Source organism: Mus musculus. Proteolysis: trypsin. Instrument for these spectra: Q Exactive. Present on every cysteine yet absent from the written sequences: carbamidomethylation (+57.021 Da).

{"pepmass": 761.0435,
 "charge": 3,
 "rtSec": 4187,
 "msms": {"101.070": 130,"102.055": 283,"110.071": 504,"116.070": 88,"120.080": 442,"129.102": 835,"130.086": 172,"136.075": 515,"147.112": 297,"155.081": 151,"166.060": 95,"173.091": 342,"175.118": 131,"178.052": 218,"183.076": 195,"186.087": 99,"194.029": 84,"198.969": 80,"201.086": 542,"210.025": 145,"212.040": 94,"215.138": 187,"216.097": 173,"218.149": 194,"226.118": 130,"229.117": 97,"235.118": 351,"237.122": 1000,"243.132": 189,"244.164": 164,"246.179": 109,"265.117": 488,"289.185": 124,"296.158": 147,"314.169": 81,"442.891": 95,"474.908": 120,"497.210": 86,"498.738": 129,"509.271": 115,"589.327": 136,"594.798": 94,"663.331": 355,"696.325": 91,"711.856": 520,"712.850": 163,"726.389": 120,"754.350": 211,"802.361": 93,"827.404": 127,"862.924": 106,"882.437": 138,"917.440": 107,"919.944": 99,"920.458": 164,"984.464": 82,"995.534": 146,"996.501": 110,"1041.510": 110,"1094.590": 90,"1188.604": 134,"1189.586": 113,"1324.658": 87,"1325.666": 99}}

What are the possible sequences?
EALENANTNTEVLKNMGYAAK
Confidence: confident, 99%

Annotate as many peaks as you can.
147.112 y1 +K | 218.149 y2 +A | 289.185 y3 +A | 509.271 y5 +GY | 754.350 y7 +NM | 882.437 y8 +K | 995.534 y9 +L | 1094.590 y10 +V | 1324.658 y12 +TE | 827.404 y15++ +NTN | 862.924 y16++ +A | 919.944 y17++ +N | 984.464 y18++ +E | 201.086 b2 +EA | 314.169 b3 +L | 129.102 y1-H2O | 130.086 y1-NH3 | 183.076 b2-H2O | 296.158 b3-H2O | 102.055 a1 | 173.091 a2 | 136.075 Y immonium | 1325.666 y12 iso1

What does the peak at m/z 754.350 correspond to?
m/z 754.350 = y7; the last 7 residues (NMGYAAK), charge 1+.